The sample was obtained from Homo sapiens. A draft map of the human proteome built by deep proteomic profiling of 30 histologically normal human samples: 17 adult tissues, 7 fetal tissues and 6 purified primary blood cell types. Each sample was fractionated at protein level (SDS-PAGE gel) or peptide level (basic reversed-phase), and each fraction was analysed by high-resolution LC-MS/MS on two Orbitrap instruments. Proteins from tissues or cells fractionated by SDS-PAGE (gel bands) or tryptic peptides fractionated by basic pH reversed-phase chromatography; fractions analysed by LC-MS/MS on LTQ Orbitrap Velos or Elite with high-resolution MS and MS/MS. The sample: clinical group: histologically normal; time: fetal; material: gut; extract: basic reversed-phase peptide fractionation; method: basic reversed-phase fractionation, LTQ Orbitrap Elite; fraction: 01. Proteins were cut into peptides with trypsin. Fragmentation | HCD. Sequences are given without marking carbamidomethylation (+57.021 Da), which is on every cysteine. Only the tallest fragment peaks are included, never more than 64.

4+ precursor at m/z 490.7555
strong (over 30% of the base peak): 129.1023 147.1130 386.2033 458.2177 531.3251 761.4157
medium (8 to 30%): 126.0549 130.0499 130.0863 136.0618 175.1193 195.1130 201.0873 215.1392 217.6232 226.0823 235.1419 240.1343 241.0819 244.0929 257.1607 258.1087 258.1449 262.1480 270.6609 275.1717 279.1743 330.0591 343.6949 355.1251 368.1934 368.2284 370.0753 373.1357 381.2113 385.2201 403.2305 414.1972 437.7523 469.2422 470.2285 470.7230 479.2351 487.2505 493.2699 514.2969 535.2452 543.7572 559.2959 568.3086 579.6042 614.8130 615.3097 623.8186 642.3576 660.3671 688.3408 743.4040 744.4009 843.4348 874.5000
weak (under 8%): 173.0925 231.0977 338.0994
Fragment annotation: 147.1130 y1, 275.1717 y2, 403.2305 y3, 531.3251 y4, 660.3671 y5, 761.4157 y6, 381.2113 y6^2, 874.5000 y7, 437.7523 y7^2, 559.2959 y9^2, 623.8186 y10^2, 688.3408 y11^2, 129.1023 b2^2, 514.2969 b4, 479.2351 b8^2, 543.7572 b9^2, 130.0863 y1-NH3, 257.1607 y2-H2O, 258.1449 y2-NH3, 385.2201 y3-H2O, 386.2033 y3-NH3, 642.3576 y5-H2O, 743.4040 y6-H2O, 493.2699 y8-H2O^2, 614.8130 y10-H2O^2, 615.3097 y10-NH3^2, 368.2284 b3-NH3, 568.3086 b5-NH3, 470.2285 b8-H2O^2, 470.7230 b8-NH3^2, 535.2452 b9-NH3^2, 173.0925 int. EA-CO, 201.0873 int. EA, 215.1392 int. IT, 226.0823 int. EN-H2O, 231.0977 int. TE, 244.0929 int. EN, 258.1087 int. QE, 355.1251 int. EEN-H2O, 373.1357 int. EEN, 487.2505 int. TEKQ
Proposed peptides:
1. KKQEAEENEITEKQQK (99%)
Molecular formula: C81H138N24O32 | Theoretical neutral mass: 1958.9909 Da | Mass error: +1.0 ppm | Share of listed intensity explained: 71% | Protein: Ubiquitin carboxyl-terminal hydrolase 8 (USP8, P40818) | Position in protein: 505-520 | Precursor neutral mass: 1958.993 Da